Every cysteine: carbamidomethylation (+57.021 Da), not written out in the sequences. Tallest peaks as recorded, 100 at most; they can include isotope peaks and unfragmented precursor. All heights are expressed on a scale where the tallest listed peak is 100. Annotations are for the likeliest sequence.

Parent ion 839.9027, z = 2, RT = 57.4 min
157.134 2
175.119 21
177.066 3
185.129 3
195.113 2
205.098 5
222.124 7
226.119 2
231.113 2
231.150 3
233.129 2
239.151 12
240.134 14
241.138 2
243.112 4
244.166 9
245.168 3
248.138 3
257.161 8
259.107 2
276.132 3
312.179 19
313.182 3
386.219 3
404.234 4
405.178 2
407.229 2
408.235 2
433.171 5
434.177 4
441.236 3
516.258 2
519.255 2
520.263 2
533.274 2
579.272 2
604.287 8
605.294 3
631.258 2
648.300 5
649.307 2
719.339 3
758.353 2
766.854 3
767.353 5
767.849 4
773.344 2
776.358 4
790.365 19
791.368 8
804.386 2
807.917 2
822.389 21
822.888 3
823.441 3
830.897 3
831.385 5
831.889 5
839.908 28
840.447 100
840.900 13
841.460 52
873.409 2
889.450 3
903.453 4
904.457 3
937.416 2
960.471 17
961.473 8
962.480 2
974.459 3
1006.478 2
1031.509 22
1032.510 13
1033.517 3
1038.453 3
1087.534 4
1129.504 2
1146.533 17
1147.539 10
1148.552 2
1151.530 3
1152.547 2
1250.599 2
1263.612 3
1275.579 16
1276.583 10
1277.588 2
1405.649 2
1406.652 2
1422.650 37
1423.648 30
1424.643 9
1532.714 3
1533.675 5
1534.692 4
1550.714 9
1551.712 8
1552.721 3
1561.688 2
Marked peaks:
175.119	y1
239.151	b2-H2O
240.134	b2-NH3
241.138	b2-NH3 isotope
257.161	b2
312.179	y2
313.182	y2 isotope
386.219	b3-H2O
404.234	b3
405.178	internal QFE
516.258	y8 2+
533.274	b4
604.287	y4
605.294	y4 isotope
648.300	b5
649.307	b5 isotope
719.339	b6
758.353	b7-H2O
766.854	y12-H2O 2+
767.353	y12-NH3 2+
767.849	y12-NH3 2+ isotope
773.344	y5-NH3
776.358	b7
790.365	y5
791.368	y5 isotope
830.897	parent-H2O 2+
831.385	parent-NH3 2+
831.889	parent-NH3 2+ isotope
839.908	parent 2+
889.450	b8
903.453	y6
904.457	y6 isotope
960.471	y7
961.473	y7 isotope
962.480	y7 2nd isotope
1031.509	y8
1032.510	y8 isotope
1033.517	y8 2nd isotope
1129.504	y9-NH3
1146.533	y9
1147.539	y9 isotope
1148.552	y9 2nd isotope
1275.579	y10
1276.583	y10 isotope
1277.588	y10 2nd isotope
1422.650	y11
1423.648	y11 isotope
1424.643	y11 2nd isotope
1532.714	y12-H2O
1533.675	y12-NH3
1550.714	y12
1551.712	y12 isotope
1552.721	y12 2nd isotope
Sequence: KQFEDAGIWYEHR
Confidence in the match: 99%
Modifications: none
Error: +0.5 ppm
Residues whose order the peaks leave open: Y10-E11

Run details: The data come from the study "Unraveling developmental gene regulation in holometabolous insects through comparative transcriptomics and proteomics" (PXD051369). The biological material was derived from Bombyx mori. Sample conditions: material: whole animal; time: pupa, day 3 post-pupation; stage: pupa. Digestion was done with trypsin. Instrument: Orbitrap Exploris 480 (fragmentation by HCD).